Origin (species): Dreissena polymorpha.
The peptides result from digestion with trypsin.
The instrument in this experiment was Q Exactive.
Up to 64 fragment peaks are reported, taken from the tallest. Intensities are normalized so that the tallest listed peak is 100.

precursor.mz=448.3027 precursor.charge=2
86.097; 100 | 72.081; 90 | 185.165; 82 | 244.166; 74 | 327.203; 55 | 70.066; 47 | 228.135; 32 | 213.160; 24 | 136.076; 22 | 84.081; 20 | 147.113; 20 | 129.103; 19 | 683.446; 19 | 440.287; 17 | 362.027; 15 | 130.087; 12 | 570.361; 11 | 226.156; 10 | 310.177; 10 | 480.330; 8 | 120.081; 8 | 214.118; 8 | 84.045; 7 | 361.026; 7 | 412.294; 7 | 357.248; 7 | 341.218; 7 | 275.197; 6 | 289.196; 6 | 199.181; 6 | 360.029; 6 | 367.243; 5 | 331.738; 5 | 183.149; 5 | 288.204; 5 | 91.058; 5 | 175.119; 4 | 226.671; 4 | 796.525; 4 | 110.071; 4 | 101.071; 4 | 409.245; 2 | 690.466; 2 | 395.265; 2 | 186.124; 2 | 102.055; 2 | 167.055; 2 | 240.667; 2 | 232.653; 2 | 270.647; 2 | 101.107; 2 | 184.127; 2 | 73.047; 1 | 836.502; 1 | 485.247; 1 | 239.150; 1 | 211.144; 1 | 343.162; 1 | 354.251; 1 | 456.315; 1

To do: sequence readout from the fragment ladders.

Precursor m/z 448.3027, charge 2+, neutral mass 894.591 Da.

y series, C-terminal residue first, counted from water plus a proton (19.018):
y1 147.113: +128.095 = K
y2 244.166: +97.053 = P
y3 357.248: +113.082 = L/I
y4 456.315: +99.067 = V
y5 570.361: +114.046 = N
y6 683.446: +113.085 = L/I
y7 796.525: +113.079 = L/I
The last y ion falls 99.07 short of MH+, which corresponds to V

b ladder, starting at 1.007 for a proton, read from the N-terminus:
b2 213.160: +212.153 = maybe L/I + V; order not shown
b4 440.287: +227.127 = maybe A + R, or L/I + N, or Q + V; order not shown

The assignment is VLLNVIPK, and calculation gives its mass as 894.590 Da. Note that the steps do not separate L from I.

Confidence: confident
Fragment assignments:
- 70.066: immonium P
- 72.081: immonium V
- 84.081: immonium K-NH3
- 86.097: immonium L/I
- 101.107: immonium K
- 129.103: y1-H2O
- 130.087: y1-NH3
- 147.113: y1
- 183.149: int IP-CO
- 185.165: a2
- 186.124: int NV-CO
- 211.144: int IP
- 213.160: b2
- 214.118: int NV
- 226.156: y2-H2O
- 228.135: int LN
- 244.166: y2
- 327.203: int LNV
- 341.218: int LLN
- 357.248: y3
- 412.294: a4
- 440.287: b4
- 456.315: y4
- 570.361: y5
- 683.446: y6
- 796.525: y7